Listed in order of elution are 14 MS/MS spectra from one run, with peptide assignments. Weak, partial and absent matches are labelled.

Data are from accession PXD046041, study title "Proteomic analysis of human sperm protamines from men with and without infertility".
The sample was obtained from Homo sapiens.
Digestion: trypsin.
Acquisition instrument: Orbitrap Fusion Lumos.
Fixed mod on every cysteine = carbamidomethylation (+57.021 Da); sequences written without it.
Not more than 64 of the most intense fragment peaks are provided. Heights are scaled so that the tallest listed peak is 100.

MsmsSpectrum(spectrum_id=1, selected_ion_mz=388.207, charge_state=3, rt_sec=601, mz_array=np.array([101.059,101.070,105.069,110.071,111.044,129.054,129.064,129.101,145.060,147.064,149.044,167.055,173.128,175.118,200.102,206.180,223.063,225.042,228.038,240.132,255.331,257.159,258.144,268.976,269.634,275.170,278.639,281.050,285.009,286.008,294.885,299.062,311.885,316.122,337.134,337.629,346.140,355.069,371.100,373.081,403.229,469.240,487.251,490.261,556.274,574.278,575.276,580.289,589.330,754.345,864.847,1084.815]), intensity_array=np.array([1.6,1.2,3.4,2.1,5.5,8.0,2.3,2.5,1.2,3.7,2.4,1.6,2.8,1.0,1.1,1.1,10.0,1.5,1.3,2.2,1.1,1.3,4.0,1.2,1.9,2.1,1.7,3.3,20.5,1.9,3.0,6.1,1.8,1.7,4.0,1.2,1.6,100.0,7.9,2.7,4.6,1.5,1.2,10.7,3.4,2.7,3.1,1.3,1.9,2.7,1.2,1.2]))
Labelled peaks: 275.170 -> y2, 403.229 -> y4, 490.261 -> y5, 589.330 -> y6, 258.144 -> b2, 487.251 -> b4, 574.278 -> b5, 129.101 -> y1-H2O, 257.159 -> y2-H2O, 240.132 -> b2-H2O, 469.240 -> b4-H2O, 556.274 -> b5-H2O, 278.639 -> b5-H2O++, 101.070 -> Q immonium
Peptide call: KEQTSVSGAQK
ID confidence: 90%
Lower-ranked matches: none close
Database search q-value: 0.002; Measured neutral mass: 1161.599 Da

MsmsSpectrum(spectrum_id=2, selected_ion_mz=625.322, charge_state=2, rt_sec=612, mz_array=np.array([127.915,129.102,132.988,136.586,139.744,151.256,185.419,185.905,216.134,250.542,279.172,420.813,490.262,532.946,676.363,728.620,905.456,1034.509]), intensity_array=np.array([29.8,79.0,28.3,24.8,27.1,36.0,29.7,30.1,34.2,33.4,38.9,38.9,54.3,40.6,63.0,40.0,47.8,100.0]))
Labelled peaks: 490.262 -> y5, 676.363 -> y7, 1034.509 -> y10, 216.134 -> b2, 129.102 -> y1-H2O
Peptide call: SKEQTSVSGAQK
ID confidence: 90%
Lower-ranked matches: none close
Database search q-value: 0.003; Measured neutral mass: 1248.629 Da

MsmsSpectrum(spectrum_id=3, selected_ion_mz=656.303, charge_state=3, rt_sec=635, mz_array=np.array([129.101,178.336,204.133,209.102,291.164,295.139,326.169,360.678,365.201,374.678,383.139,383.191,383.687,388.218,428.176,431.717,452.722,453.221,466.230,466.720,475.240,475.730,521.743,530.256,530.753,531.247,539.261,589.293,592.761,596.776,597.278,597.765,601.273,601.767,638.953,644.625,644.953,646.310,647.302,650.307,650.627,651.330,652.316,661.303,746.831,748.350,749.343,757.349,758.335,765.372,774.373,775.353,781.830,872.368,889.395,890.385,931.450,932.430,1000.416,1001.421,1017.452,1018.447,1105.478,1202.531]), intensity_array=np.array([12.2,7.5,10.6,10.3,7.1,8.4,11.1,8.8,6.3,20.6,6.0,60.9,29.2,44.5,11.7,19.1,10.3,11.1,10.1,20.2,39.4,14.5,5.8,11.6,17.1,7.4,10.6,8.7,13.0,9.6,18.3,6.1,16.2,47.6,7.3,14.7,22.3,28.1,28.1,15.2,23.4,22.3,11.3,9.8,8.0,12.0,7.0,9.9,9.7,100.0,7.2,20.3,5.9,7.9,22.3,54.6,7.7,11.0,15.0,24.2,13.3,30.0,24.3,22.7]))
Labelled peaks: 204.133 -> y2, 291.164 -> y3, 388.218 -> y4, 589.293 -> y6, 646.310 -> y7, 775.353 -> y8, 890.385 -> y9, 1018.447 -> y10, 1105.478 -> y11, 1202.531 -> y12, 601.767 -> y12++, 209.102 -> b2, 365.201 -> b3, 651.330 -> b6, 326.169 -> b6++, 765.372 -> b7, 383.191 -> b7++, 431.717 -> b8++, 475.240 -> b9++, 539.261 -> b10++, 596.776 -> b11++, 661.303 -> b12++, 746.831 -> b14++, 129.101 -> y1-H2O, 757.349 -> y8-H2O, 758.335 -> y8-NH3, 872.368 -> y9-H2O, 1000.416 -> y10-H2O, 1001.421 -> y10-NH3, 592.761 -> y12-H2O++, 748.350 -> b7-NH3, 374.678 -> b7-NH3++, 931.450 -> b9-H2O, 932.430 -> b9-NH3, 466.230 -> b9-H2O++, 466.720 -> b9-NH3++, 530.256 -> b10-H2O++, 530.753 -> b10-NH3++, 781.830 -> b15-NH3++, 650.307 -> p-H2O+++, 650.627 -> p-NH3+++, 428.176 -> internal PSQD
Peptide call: AHRGTQNPSQDQ[+0.9840]GNSPSGK
ID confidence: 90%
Lower-ranked matches: AHRGTQNPSQDQGN[+0.9840]SPSGK (5%)
These differ only in where the modification sits.
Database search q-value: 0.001; Measured neutral mass: 1965.887 Da

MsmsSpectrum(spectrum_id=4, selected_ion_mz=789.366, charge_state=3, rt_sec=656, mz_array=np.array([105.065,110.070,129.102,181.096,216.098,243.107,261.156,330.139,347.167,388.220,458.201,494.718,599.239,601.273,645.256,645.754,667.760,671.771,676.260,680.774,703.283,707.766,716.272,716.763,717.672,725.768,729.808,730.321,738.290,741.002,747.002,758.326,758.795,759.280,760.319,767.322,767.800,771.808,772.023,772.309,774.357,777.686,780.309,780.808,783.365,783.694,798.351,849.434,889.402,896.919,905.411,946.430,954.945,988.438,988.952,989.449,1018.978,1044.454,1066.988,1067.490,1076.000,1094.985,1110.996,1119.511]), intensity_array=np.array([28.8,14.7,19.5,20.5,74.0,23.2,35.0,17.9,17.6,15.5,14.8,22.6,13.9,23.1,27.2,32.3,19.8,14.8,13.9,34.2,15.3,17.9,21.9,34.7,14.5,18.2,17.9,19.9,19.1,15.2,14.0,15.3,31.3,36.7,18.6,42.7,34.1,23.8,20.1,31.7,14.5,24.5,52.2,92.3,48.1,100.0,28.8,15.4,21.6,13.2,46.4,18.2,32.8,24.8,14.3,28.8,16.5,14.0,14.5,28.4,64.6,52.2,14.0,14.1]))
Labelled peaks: 261.156 -> y2, 849.434 -> y7, 729.808 -> y12++, 798.351 -> y13++, 905.411 -> y15++, 954.945 -> y16++, 1018.978 -> y17++, 1076.000 -> y18++, 717.672 -> y18+++, 216.098 -> b2, 330.139 -> b3, 458.201 -> b4, 988.952 -> b17++, 129.102 -> y1-H2O, 946.430 -> y16-NH3++, 1066.988 -> y18-H2O++, 1067.490 -> y18-NH3++, 1044.454 -> b18-H2O++, 783.365 -> p-H2O+++, 783.694 -> p-NH3+++, 110.070 -> H immonium, 989.449 -> b17++ 13C
Peptide call: SQNQVTIHSQDQEHGHKENK with a sodium ion in place of a proton (+21.982 Da) (unlocalised)
ID confidence: 40%
Lower-ranked matches: none close
Measured neutral mass: 2365.076 Da

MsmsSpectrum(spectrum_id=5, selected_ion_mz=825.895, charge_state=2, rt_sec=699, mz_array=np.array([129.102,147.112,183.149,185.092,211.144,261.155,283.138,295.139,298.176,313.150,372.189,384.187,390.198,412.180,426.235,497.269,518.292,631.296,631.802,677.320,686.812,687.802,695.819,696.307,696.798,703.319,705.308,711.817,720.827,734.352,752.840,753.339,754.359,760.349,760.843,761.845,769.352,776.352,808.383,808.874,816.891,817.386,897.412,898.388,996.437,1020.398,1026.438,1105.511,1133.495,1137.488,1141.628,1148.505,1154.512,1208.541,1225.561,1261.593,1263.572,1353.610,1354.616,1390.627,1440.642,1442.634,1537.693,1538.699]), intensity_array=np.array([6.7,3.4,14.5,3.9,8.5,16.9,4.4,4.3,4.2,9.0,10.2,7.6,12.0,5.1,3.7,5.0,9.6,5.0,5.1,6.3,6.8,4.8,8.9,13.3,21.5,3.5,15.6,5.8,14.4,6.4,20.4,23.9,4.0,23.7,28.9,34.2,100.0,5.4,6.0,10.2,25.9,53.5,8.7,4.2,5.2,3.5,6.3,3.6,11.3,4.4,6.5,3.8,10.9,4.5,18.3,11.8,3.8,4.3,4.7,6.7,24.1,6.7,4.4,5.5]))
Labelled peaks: none made
Peptide call: not identified
Measured neutral mass: 1649.775 Da

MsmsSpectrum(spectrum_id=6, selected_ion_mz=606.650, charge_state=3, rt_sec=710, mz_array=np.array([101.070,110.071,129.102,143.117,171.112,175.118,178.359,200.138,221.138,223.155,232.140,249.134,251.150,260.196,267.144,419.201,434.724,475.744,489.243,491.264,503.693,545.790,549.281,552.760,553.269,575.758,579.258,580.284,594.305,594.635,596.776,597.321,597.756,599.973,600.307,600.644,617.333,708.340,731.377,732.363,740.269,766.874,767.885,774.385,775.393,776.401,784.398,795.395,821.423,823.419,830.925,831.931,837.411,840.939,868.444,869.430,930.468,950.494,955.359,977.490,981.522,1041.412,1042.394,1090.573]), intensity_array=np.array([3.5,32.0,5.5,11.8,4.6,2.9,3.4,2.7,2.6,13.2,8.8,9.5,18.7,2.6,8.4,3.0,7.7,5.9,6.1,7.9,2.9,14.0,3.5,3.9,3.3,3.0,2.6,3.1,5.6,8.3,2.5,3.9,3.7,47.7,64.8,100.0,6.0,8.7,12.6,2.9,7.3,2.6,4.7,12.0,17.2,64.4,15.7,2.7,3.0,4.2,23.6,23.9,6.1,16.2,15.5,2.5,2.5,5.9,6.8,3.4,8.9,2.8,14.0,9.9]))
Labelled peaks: none made
Peptide call: not identified
Measured neutral mass: 1816.928 Da

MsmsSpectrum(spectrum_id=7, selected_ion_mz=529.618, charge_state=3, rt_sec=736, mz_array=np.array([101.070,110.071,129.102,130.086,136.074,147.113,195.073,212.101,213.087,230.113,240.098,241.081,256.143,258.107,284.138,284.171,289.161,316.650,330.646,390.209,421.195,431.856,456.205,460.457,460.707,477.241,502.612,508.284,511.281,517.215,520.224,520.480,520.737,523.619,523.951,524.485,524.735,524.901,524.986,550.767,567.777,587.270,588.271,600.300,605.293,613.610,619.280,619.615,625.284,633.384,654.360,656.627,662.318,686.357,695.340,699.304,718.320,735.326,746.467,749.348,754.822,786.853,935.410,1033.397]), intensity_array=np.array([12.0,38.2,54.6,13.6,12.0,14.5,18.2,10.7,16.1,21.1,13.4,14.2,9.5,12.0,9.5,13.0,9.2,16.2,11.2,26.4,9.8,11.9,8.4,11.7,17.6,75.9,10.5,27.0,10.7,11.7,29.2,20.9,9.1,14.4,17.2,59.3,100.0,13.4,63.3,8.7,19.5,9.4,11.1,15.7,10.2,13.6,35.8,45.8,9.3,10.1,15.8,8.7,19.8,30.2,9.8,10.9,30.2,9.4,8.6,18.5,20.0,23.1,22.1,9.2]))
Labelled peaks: 147.113 -> y1, 284.171 -> y2, 633.384 -> y5, 746.467 -> y6, 686.357 -> y11++, 421.195 -> b7++, 129.102 -> y1-H2O, 130.086 -> y1-NH3, 654.360 -> y11-CH4SO++, 508.284 -> p-CH4SO+++, 523.619 -> p-H2O+++, 110.071 -> H immonium, 523.951 -> p-H2O+++ 13C
Peptide call: SKGHFHM[+15.9949]IVIHHK
ID confidence: 35%
Lower-ranked matches: none close
Measured neutral mass: 1585.832 Da

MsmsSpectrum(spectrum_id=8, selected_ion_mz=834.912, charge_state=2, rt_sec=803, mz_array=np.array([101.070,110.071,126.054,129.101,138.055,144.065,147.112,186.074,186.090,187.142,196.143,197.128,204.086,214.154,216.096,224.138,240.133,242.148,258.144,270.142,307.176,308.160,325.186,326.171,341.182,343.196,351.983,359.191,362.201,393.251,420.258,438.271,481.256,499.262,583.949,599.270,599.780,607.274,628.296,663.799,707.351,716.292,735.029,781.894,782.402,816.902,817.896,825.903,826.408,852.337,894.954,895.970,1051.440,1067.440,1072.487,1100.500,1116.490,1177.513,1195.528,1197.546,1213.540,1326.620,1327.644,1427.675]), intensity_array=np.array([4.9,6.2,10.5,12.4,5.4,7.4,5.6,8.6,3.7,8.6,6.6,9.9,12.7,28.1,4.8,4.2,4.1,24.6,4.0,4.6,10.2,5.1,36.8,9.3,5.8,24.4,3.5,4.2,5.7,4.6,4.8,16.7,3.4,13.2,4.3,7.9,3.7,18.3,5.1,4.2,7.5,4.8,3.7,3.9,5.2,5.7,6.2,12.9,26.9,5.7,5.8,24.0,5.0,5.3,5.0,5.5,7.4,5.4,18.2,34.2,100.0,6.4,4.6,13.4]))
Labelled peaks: 147.112 -> y1, 362.201 -> y3, 499.262 -> y4, 628.296 -> y5, 1100.500 -> y9, 1213.540 -> y10, 607.274 -> y10++, 1326.620 -> y11, 1427.675 -> y12, 242.148 -> b2, 343.196 -> b3, 129.101 -> y1-H2O, 258.144 -> y2-NH3, 481.256 -> y4-H2O, 1195.528 -> y10-H2O, 224.138 -> b2-H2O, 325.186 -> b3-H2O, 326.171 -> b3-NH3, 438.271 -> b4-H2O, 101.070 -> a1, 214.154 -> a2, 825.903 -> p-H2O++, 826.408 -> p-NH3++, 216.096 -> internal SQ, 110.071 -> H immonium
Peptide call: QITIP[+15.9949]SQEQEHSQK
ID confidence: 65%
Lower-ranked matches: none close
Measured neutral mass: 1667.809 Da

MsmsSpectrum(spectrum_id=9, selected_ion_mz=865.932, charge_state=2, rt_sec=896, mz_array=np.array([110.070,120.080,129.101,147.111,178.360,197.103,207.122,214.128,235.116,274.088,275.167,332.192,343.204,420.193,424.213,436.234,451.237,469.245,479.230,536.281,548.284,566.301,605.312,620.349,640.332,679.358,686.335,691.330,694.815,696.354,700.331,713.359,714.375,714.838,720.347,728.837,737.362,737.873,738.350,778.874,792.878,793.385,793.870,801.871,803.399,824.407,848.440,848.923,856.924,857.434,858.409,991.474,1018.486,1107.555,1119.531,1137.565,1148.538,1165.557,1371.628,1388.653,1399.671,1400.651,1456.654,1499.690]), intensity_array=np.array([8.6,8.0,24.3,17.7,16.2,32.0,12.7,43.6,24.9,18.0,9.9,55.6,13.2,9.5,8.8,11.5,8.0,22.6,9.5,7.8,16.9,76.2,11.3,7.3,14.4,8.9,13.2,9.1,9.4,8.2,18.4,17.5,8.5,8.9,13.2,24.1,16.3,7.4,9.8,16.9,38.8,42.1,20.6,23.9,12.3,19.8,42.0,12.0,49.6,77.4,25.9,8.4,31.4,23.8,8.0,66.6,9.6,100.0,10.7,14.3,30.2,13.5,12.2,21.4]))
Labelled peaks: none made
Peptide call: no reliable match
Measured neutral mass: 1729.849 Da

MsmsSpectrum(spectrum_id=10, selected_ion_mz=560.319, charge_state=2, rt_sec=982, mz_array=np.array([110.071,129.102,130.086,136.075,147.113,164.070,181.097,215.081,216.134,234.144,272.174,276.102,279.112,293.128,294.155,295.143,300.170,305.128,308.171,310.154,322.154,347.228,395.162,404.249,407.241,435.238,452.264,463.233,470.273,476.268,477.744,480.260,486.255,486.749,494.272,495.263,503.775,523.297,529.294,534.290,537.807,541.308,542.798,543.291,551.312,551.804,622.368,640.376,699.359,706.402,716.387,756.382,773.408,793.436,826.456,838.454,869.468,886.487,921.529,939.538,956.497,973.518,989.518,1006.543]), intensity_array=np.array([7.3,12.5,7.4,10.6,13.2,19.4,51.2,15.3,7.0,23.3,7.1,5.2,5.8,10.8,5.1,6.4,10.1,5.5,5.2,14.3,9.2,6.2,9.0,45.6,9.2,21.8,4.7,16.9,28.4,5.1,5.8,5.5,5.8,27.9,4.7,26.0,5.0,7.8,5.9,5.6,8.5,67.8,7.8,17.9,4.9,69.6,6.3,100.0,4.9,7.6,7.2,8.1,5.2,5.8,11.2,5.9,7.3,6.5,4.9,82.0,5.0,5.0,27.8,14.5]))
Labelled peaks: 147.113 -> y1, 234.144 -> y2, 347.228 -> y3, 404.249 -> y4, 1006.543 -> y8, 503.775 -> y8++, 716.387 -> b5, 773.408 -> b6, 886.487 -> b7, 973.518 -> b8, 129.102 -> y1-H2O, 130.086 -> y1-NH3, 216.134 -> y2-H2O, 989.518 -> y8-NH3, 495.263 -> y8-NH3++, 699.359 -> b5-NH3, 756.382 -> b6-NH3, 869.468 -> b7-NH3, 435.238 -> b7-NH3++, 956.497 -> b8-NH3, 551.312 -> p-H2O++, 551.804 -> p-NH3++
Peptide call: LRLWM[+15.9949]GLSK
ID confidence: 30%
Lower-ranked matches: LRLW[+15.9949]MGLSK (25%)
These differ only in where the modification sits.
Measured neutral mass: 1118.623 Da

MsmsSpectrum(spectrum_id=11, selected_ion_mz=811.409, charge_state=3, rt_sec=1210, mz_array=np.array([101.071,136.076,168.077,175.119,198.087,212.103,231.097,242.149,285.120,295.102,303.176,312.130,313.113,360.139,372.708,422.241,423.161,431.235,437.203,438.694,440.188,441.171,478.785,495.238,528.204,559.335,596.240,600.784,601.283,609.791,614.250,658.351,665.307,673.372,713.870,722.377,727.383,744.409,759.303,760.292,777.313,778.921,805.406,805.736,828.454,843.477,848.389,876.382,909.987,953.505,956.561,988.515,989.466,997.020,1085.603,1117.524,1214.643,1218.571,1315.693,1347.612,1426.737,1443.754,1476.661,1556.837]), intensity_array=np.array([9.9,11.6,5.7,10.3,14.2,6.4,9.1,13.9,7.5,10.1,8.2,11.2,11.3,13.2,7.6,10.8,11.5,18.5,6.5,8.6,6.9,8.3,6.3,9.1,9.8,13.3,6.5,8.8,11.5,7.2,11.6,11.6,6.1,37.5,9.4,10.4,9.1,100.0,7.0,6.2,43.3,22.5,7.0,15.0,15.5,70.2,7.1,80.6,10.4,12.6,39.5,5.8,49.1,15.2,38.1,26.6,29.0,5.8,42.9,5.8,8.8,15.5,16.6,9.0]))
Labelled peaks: 175.119 -> y1, 303.176 -> y2, 431.235 -> y3, 559.335 -> y4, 673.372 -> y5, 744.409 -> y6, 372.708 -> y6++, 843.477 -> y7, 422.241 -> y7++, 956.561 -> y8, 478.785 -> y8++, 1085.603 -> y9, 1214.643 -> y10, 1315.693 -> y11, 658.351 -> y11++, 1443.754 -> y12, 722.377 -> y12++, 1556.837 -> y13, 778.921 -> y13++, 828.454 -> y14++, 909.987 -> y15++, 953.505 -> y16++, 997.020 -> y17++, 312.130 -> b4, 440.188 -> b5, 614.250 -> b7, 777.313 -> b8, 876.382 -> b9, 989.466 -> b10, 1117.524 -> b11, 1218.571 -> b12, 1347.612 -> b13, 1476.661 -> b14, 727.383 -> y6-NH3, 1426.737 -> y12-NH3, 713.870 -> y12-NH3++, 168.077 -> b2-H2O, 295.102 -> b4-NH3, 423.161 -> b5-NH3, 596.240 -> b7-H2O, 759.303 -> b8-H2O, 760.292 -> b8-NH3, 101.071 -> a1, 848.389 -> a9, 805.406 -> p-H2O+++, 805.736 -> p-NH3+++, 198.087 -> internal S[-18.0106]Q, 231.097 -> internal TE, 242.149 -> internal LQ, 285.120 -> internal S[-18.0106]QS, 360.139 -> internal TEE, 437.203 -> internal SSYV, 136.076 -> Y immonium
Peptide call: QGGS[-18.0106]QSSYVLQTEELVANKQQR
ID confidence: 80%
Lower-ranked matches: none close
Measured neutral mass: 2431.205 Da

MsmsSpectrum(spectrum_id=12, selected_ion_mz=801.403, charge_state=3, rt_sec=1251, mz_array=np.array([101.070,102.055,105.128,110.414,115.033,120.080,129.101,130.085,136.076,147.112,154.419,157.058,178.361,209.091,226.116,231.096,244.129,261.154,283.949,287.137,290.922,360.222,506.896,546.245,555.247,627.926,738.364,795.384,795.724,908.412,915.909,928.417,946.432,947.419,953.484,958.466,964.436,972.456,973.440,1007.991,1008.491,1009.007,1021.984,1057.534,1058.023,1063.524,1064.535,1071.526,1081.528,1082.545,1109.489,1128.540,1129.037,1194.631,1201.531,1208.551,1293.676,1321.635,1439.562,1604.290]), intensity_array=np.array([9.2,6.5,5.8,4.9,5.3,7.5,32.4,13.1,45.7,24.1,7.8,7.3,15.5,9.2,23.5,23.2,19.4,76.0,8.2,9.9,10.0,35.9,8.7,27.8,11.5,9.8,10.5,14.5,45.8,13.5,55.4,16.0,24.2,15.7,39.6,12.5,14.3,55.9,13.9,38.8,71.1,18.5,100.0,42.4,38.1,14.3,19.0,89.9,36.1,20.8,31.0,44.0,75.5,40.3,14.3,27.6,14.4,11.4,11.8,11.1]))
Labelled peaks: 147.112 -> y1, 261.154 -> y2, 360.222 -> y3, 953.484 -> y8, 1194.631 -> y10, 946.432 -> b10, 1109.489 -> b11, 555.247 -> b11++, 1208.551 -> b12, 1321.635 -> b13, 915.909 -> b17++, 972.456 -> b18++, 1021.984 -> b19++, 1071.526 -> b20++, 1128.540 -> b21++, 129.101 -> y1-H2O, 130.085 -> y1-NH3, 244.129 -> y2-NH3, 1063.524 -> y9-H2O, 928.417 -> b10-H2O, 546.245 -> b11-H2O++, 795.724 -> p-NH3+++, 101.070 -> Q immonium, 102.055 -> E immonium, 136.076 -> Y immonium, 1129.037 -> b21++ 13C
Peptide call: GRTQGGSQSSYVLQTEELVVNK + a sodium ion in place of a proton (+21.982 Da) (site open)
ID confidence: 40%
Lower-ranked matches: none close
Measured neutral mass: 2401.187 Da

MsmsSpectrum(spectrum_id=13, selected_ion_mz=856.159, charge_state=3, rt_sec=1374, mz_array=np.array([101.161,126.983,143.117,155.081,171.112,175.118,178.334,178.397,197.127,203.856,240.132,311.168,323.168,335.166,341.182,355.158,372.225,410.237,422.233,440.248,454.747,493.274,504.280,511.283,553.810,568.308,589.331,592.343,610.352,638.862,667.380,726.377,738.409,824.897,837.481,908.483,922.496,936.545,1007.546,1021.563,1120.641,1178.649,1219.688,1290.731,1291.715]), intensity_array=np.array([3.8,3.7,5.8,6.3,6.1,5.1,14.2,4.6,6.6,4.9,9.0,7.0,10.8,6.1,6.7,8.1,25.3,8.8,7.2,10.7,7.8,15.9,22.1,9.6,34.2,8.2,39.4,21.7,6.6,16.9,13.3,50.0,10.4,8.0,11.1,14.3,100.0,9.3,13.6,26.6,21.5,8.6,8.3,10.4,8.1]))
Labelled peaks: 372.225 -> y3, 726.377 -> y7, 922.496 -> y9, 1120.641 -> y11, 1219.688 -> y12, 1290.731 -> y13, 171.112 -> b2, 410.237 -> b5, 511.283 -> b6, 610.352 -> b7, 1021.563 -> b12, 493.274 -> b6-H2O, 592.343 -> b7-H2O, 143.117 -> a2, 197.127 -> internal VP, 240.132 -> internal PAA, 341.182 -> internal PAAT, 355.158 -> internal EPQ, 440.248 -> internal PAATV
Peptide call: AVPAATVPATAAGVVAVVVPVPAGEPQK
ID confidence: 90%
Lower-ranked matches: none close
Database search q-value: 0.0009; Measured neutral mass: 2565.455 Da

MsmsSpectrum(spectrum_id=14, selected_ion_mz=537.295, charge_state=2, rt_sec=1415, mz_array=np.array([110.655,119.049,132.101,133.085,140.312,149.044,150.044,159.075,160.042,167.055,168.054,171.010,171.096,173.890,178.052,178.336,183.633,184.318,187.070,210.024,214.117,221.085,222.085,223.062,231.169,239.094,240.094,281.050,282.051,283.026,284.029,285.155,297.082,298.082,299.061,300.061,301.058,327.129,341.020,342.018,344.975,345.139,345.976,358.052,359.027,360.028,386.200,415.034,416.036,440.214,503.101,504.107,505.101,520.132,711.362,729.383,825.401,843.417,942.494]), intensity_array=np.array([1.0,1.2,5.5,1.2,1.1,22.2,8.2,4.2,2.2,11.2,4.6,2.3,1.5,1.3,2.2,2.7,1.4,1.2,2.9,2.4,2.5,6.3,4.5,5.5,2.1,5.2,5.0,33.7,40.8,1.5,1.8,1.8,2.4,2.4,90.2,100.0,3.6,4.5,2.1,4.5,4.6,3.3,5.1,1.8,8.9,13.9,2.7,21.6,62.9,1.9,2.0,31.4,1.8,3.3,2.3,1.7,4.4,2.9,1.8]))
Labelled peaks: 132.101 -> y1, 231.169 -> y2, 187.070 -> b2, 345.139 -> b4, 843.417 -> b9, 942.494 -> b10, 327.129 -> b4-H2O, 440.214 -> b5-H2O, 711.362 -> b8-H2O, 825.401 -> b9-H2O, 159.075 -> a2
Peptide call: DAGTITGLNVL
ID confidence: 85%
Lower-ranked matches: none close
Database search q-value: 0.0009; Measured neutral mass: 1072.575 Da